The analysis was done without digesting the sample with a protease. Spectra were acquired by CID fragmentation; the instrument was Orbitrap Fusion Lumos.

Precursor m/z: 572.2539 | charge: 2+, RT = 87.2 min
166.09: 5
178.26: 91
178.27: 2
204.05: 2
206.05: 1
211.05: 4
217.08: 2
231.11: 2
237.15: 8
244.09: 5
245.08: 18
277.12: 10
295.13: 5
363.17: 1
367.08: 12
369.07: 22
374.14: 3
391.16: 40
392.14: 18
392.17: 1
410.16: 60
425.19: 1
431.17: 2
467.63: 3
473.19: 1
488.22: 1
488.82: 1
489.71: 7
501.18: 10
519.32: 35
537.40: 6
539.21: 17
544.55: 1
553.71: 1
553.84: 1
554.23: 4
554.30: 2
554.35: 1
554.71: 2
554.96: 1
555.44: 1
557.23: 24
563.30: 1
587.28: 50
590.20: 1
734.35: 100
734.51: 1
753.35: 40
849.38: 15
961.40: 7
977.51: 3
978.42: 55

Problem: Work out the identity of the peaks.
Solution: 166.09 y1, 295.13 y2, 410.16 y3, 557.23 y4, 753.35 y6, 244.09 b2, 391.16 b3, 488.22 b4, 587.28 b5, 734.35 b6, 849.38 b7, 978.42 b8, 277.12 y2-H2O, 392.14 y3-H2O, 539.21 y4-H2O, 374.14 b3-NH3, 961.40 b8-NH3, 363.17 a3, 217.08 internal-DE-CO, 245.08 internal-DE

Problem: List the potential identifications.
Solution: NEFPVFDEF
Confidence: very strong, 99%

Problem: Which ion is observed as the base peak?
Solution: The peak at m/z 734.35 belongs to b6, i.e. the first 6 residues (NEFPVF), charge 1+.

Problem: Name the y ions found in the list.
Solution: y1, y2, y3, y4 and y6.

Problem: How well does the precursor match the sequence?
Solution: Using the theoretical m/z of 572.2533, one obtains an error of +1.1 ppm.